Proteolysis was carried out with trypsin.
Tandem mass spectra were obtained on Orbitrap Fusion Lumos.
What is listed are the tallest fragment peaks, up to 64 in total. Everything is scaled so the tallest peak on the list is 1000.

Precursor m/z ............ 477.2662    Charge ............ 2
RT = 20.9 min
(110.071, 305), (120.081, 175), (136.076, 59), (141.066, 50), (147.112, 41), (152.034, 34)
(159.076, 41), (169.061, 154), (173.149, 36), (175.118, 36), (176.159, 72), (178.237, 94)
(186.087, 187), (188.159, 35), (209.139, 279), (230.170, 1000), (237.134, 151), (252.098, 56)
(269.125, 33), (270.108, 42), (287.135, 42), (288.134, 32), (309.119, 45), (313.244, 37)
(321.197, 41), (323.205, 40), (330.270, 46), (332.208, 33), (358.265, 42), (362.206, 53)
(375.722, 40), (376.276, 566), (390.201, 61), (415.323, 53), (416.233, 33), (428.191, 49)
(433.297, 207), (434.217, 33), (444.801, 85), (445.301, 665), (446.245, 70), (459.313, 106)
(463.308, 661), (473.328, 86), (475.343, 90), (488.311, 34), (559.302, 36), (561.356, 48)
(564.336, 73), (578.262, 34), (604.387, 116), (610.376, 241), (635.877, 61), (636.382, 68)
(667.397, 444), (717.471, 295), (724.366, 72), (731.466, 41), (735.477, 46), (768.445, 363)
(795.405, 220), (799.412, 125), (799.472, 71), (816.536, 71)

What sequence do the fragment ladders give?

In neutral form, the 2+ precursor at m/z 477.2662 has a mass of 952.518 Da.

The y ions, taken from the C-terminus, build up from water plus a proton (19.018):
y1 376.276: +357.258 = K(+229.16)
y2 463.308: +87.032 = S
y3 610.376: +147.068 = F
y4 667.397: +57.021 = G
y5 768.445: +101.048 = T
Going from the last y ion to the whole peptide (MH+): 185.08 = possibly A + N, or G + Q

The b ions, taken from the N-terminus, build up from a proton (1.007):
b2 186.087: +185.080 = possibly A + N, or G + Q
b3 287.135: +101.048 = T
b(n) 578.262: +291.127 = possibly Q + Y
MH+ minus water minus the last b ion: 357.25 = K(+229.16)

Result: (185.080 Da)TGFSK(tmt), incomplete where a mass is shown.

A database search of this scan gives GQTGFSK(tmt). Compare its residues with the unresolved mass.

GQ accounts for the 185.080 gap (calc. 185.080).
The whole peptide comes to 952.518 Da, against 952.518 measured.

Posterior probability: 98%
Peak labels: 230.170 is tag ion | 445.301 is y2-H2O | 463.308 is y2 | 376.276 is y1 | 667.397 is y4 | 768.445 is y5 | 610.376 is y3 | 186.087 is b2 | 120.081 is imm F | 169.061 is b2-NH3 | 141.066 is int TG-H2O | 358.265 is y1-H2O | 287.135 is b3 | 270.108 is b3-NH3 | 159.076 is int TG | 375.722 is y5-H2O++ | 578.262 is b6 | 269.125 is b3-H2O